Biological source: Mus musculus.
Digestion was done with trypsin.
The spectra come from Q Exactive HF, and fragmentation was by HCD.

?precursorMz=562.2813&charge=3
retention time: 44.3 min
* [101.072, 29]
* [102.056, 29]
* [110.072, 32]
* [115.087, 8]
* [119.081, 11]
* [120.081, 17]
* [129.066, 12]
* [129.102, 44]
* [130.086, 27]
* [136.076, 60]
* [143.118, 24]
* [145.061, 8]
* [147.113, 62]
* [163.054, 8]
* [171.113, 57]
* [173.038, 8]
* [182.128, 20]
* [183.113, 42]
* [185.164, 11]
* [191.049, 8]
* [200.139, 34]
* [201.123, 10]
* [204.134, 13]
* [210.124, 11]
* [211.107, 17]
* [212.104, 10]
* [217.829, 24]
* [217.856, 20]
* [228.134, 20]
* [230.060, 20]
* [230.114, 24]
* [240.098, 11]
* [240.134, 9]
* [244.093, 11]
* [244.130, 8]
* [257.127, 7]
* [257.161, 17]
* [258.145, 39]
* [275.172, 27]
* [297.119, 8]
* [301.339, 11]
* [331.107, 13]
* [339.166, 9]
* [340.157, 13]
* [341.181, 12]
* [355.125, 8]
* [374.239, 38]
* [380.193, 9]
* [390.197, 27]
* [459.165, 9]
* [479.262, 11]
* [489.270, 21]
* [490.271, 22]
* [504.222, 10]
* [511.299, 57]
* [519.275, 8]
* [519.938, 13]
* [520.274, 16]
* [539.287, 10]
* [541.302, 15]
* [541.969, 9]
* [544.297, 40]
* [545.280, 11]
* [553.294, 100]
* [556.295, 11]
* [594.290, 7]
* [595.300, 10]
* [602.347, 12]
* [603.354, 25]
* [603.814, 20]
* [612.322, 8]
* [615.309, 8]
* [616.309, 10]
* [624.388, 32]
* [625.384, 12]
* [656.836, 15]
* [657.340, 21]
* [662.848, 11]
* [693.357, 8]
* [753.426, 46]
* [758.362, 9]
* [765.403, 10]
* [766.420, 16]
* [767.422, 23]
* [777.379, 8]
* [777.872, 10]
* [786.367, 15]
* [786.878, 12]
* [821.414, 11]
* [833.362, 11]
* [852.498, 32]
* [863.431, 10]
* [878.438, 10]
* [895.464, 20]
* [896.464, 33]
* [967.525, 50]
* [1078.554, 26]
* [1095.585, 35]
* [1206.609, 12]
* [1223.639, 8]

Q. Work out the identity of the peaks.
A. 147.113 [y1], 275.172 [y2], 374.239 [y3], 511.299 [y4], 624.388 [y5], 753.426 [y6], 852.498 [y7], 967.525 [y8], 1095.585 [y9], 1223.639 [y10], 612.322 [y10++], 662.848 [y11++], 171.113 [b2], 258.145 [b3], 129.102 [y1-H2O], 130.086 [y1-NH3], 257.161 [y2-H2O], 1078.554 [y9-NH3], 539.287 [y9-H2O++], 1206.609 [y10-NH3], 603.814 [y10-NH3++], 777.379 [y14-H2O++], 777.872 [y14-NH3++], 240.134 [b3-H2O], 143.118 [a2], 380.193 [ELH internal], 479.262 [VELH internal], 101.072 [imm(Q)], 102.056 [imm(E)], 110.072 [imm(H)]

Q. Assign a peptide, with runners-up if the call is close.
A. {"IGSCTQQDVELHVQK": "99%"}

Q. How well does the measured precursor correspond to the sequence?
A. Calculated m/z 562.2823 implies an error of -1.7 ppm.

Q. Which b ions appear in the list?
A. b2 and b3.

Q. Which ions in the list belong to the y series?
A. y1, y2, y3, y4, y5, y6, y7, y8, y9, y10 and y11.